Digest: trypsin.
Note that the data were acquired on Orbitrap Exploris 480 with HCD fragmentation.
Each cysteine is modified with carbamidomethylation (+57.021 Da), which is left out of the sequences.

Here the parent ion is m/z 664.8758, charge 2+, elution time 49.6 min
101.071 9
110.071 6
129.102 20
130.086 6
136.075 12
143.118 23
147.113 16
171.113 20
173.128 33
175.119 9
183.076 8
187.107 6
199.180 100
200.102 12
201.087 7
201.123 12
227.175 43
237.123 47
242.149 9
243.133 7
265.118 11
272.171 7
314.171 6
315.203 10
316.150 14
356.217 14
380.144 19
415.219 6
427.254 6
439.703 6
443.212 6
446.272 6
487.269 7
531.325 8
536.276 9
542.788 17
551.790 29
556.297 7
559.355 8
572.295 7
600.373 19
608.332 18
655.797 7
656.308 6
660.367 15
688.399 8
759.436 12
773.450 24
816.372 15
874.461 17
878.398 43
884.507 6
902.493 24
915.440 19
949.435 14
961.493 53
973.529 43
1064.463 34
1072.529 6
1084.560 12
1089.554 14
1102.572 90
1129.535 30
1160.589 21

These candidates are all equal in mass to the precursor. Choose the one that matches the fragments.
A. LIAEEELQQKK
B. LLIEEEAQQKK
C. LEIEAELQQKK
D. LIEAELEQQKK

Selected: D, LIEAELEQQKK. b and y ions that find a matching peak: 10 for A, 6 for B, 9 for C and 14 for D.

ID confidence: 0.99
Interpreted peaks:
- 101.071: immonium Q
- 129.102: y1-H2O
- 130.086: y1-NH3
- 147.113: y1
- 183.076: internal EA-H2O
- 199.180: a2
- 201.087: internal EA
- 227.175: b2
- 243.133: internal IE
- 314.171: internal IEA
- 356.217: b3
- 427.254: b4
- 443.212: internal IEAE
- 487.269: y8 2+
- 531.325: y4
- 542.788: y9-H2O 2+
- 551.790: y9 2+
- 556.297: b5
- 608.332: y10 2+
- 660.367: y5
- 773.450: y6
- 902.493: y7
- 973.529: y8
- 1084.560: y9-H2O
- 1102.572: y9